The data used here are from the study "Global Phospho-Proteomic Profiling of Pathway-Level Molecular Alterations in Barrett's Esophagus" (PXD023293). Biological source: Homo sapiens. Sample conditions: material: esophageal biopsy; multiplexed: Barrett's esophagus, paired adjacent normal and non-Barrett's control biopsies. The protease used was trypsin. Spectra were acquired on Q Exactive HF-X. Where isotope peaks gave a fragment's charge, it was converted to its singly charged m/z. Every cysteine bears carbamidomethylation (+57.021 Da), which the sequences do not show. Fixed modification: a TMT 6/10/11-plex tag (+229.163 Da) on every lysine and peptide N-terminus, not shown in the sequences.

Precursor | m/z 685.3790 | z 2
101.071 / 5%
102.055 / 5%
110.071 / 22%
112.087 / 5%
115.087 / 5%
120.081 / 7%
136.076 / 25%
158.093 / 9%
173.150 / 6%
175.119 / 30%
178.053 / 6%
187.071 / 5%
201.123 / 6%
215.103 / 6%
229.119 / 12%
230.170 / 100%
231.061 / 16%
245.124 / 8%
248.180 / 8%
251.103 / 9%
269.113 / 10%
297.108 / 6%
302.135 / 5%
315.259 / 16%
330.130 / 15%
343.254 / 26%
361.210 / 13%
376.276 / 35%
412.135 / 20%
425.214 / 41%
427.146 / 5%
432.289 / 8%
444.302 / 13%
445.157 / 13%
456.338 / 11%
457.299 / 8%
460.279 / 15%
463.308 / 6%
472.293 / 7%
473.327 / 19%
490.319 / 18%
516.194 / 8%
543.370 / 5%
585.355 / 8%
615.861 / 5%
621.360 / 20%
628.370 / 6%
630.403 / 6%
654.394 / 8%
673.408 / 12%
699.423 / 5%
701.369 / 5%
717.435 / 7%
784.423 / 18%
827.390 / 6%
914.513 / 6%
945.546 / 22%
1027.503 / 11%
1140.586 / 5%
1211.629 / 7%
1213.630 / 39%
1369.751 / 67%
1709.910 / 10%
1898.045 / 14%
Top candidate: LTVSSLDYSR (prob. 99%)
Mods: only the fixed ones
Formula: C57[13C]4H101N14[15N]O20
Calculated monoisotopic mass: 1368.7452 Da
Precursor error: -1.3 ppm
Cleavages seen: 7 of 9
Protein's organism: Homo sapiens
Stretches of unproven order: L6-D7, Y8-S9
Assignments:
112.087,imm(R-NH3)
136.076,imm(Y)
158.093,y1-NH3+
175.119,y1+
230.170,cleaved tag
245.124,y2-NH3+
315.259,a1+
343.254,b1+
425.214,y3+
444.302,b2+
543.370,b3+
630.403,b4+
699.423,b5-H2O+
717.435,b5+
827.390,y7+
945.546,b7+
1027.503,y9+
1369.751,prec+